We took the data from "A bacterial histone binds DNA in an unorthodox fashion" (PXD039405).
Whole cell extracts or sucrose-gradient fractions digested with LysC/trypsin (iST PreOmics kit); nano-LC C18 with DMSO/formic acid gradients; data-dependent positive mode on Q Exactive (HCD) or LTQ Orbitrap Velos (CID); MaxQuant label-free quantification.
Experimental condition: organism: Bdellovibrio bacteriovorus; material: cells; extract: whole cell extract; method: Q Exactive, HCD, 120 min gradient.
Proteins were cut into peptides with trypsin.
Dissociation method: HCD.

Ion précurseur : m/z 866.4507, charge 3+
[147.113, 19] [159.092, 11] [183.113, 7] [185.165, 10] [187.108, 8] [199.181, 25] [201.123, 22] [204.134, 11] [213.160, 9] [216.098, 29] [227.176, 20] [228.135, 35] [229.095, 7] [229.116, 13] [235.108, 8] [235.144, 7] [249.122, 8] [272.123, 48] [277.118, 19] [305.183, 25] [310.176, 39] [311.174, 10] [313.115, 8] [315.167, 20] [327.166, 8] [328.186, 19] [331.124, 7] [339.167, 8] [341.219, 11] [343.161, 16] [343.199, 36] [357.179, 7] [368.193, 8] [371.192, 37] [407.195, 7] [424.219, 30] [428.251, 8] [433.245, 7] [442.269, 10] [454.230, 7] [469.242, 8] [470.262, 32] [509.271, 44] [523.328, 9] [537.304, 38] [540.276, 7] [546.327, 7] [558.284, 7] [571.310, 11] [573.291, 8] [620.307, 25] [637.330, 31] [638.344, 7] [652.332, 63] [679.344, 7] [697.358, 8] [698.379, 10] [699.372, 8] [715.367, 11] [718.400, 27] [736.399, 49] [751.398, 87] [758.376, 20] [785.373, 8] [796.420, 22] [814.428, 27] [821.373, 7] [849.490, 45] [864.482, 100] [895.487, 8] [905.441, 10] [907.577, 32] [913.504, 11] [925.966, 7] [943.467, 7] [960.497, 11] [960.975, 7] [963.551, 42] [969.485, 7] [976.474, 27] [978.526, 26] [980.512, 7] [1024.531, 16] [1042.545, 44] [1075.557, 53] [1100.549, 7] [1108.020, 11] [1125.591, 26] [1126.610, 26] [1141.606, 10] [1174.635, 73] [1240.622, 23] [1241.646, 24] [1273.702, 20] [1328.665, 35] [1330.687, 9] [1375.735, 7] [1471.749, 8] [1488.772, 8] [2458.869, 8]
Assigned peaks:
ion	m/z
y1	147.11
y2	310.18
y3	424.22
y4	537.30
y5	652.33
y6	751.40
y7	864.48
y8	963.55
y9	1126.61
y10	1241.65
y11	1328.67
b3	272.12
b4	371.19
b5	470.26
b6	571.31
b8	715.37
b9	814.43
b10	913.50
b11	1042.55
b12	1141.61
b15	1471.75
y3-NH3	407.20
y23-H2O 2+	1240.62
b8-H2O	697.36
b9-H2O	796.42
b10-H2O	895.49
b11-H2O	1024.53
a4	343.20
a5	442.27
internal VT-H2O	183.11
internal VL-CO	185.17
internal SV	187.11
internal VT	201.12
internal VL	213.16
internal QS	216.10
internal VQ	228.14
internal VE	229.12
internal QSD-H2O	313.12
internal VQS	315.17
internal VVE	328.19
internal QSD	331.12
internal EVQ-H2O	339.17
internal DIN	343.16
internal EVQ	357.18
What it could be:
#1 VGDVVTGSVVEVQSDYVLVDINYK: very strong, 99%
Elemental formula: C116H185N27O40
Monoisotopic mass: 2596.3272 Da
Mass error: +1.2 ppm
Intensity explained: 55%
Backbone bonds with an ion: 20 of 23
From protein: Small ribosomal subunit protein bS1 (rpsA, Q6MP05)